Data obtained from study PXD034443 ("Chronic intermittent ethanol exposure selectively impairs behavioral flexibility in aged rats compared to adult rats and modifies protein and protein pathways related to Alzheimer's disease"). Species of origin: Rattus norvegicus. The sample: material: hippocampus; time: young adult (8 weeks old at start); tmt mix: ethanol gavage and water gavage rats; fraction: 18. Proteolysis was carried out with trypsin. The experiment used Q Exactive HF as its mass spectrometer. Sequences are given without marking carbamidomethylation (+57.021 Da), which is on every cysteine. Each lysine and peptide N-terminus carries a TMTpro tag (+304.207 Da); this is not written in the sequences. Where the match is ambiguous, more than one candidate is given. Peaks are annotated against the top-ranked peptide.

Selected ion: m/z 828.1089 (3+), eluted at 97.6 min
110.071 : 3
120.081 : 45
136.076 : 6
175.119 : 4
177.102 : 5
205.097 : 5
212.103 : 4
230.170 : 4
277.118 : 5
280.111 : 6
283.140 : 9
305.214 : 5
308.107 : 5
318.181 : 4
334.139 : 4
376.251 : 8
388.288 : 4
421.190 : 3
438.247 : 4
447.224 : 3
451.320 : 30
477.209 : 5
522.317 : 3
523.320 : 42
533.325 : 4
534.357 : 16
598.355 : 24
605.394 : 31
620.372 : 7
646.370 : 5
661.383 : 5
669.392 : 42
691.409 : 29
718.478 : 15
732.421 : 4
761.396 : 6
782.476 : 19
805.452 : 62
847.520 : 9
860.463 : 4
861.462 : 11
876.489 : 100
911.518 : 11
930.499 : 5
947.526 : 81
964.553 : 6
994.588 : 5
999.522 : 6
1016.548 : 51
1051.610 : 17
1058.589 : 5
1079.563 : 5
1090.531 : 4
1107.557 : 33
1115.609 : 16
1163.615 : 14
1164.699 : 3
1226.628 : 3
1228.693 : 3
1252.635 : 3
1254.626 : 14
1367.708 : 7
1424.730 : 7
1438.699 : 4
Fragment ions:
- 451.320: y1 +K
- 598.355: y2 +M[Oxidation]
- 669.392: y3 +A
- 782.476: y4 +I
- 911.518: y5 +E
- 1058.589: y6 +F
- 1115.609: y7 +G
- 1228.693: y8 +L
- 376.251: b1 +A
- 523.320: b2 +F
- 620.372: b3 +P
- 691.409: b4 +A
- 805.452: b5 +N
- 876.489: b6 +A
- 947.526: b7 +A
- 1107.557: b8 +C
- 1254.626: b9 +F
- 1367.708: b10 +L
- 1424.730: b11 +G
- 534.357: y2-CH4SO
- 605.394: y3-CH4SO
- 718.478: y4-CH4SO
- 847.520: y5-CH4SO
- 994.588: y6-CH4SO
- 1051.610: y7-CH4SO
- 1164.699: y8-CH4SO
- 930.499: b7-NH3
- 1090.531: b8-NH3
- 1079.563: a8
- 1226.628: a9
- 177.102: GF-CO internal
- 205.097: GF internal
- 277.118: FE internal
- 280.111: CF-CO internal
- 283.140: PAN internal
- 308.107: CF internal
- 318.181: FLG internal
- 334.139: GFE internal
- 421.190: CFL internal
- 447.224: LGFE internal
- 120.081: immonium F
- 305.214: tag ion
Hits:
- AFPANAACFLGFEIAM[Oxidation]K | 99%
Formula: C102[13C]14H178N22[15N]4O29S2
Theoretical neutral mass: 2481.3046 Da
Share of listed intensity explained: 83%
Bond coverage: 16 of 16
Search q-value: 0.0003
Source protein: Mitochondrial carnitine/acylcarnitine carrier protein (Slc25a20, A6I375)
Protein positions: 276-292
Protein's organism: Rattus norvegicus
Precursor neutral mass: 2481.305 Da
Order not shown by the fragments: none